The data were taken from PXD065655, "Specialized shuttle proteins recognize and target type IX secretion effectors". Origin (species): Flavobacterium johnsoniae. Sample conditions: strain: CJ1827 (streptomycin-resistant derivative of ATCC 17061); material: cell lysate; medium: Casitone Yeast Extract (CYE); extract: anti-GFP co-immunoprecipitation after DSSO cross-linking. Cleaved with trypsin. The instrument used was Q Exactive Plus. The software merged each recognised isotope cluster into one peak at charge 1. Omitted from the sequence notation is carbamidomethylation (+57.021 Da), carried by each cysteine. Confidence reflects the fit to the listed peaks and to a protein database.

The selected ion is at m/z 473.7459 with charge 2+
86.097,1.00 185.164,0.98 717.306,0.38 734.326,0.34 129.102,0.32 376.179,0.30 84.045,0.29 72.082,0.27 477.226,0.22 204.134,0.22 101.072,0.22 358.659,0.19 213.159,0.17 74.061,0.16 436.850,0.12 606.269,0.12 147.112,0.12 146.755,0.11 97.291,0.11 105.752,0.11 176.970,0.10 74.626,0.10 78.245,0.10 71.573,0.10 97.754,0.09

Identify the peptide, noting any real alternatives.
  IVQETGDGK, very strong

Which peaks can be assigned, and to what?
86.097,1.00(imm L/I) 185.164,0.98(a2) 717.306,0.38(y7-NH3) 734.326,0.34(y7) 129.102,0.32(y1-H2O) 376.179,0.30(y4) 84.045,0.29(imm E-H2O) 72.082,0.27(imm V) 477.226,0.22(y5) 204.134,0.22(y2) 101.072,0.22(imm Q) 358.659,0.19(y7-H2O 2+) 213.159,0.17(b2) 74.061,0.16(imm T) 436.850,0.12(unassigned) 606.269,0.12(y6) 147.112,0.12(y1) 146.755,0.11(unassigned) 97.291,0.11(unassigned) 105.752,0.11(unassigned) 176.970,0.10(unassigned) 74.626,0.10(unassigned) 78.245,0.10(unassigned) 71.573,0.10(unassigned) 97.754,0.09(unassigned)

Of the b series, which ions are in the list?
b2.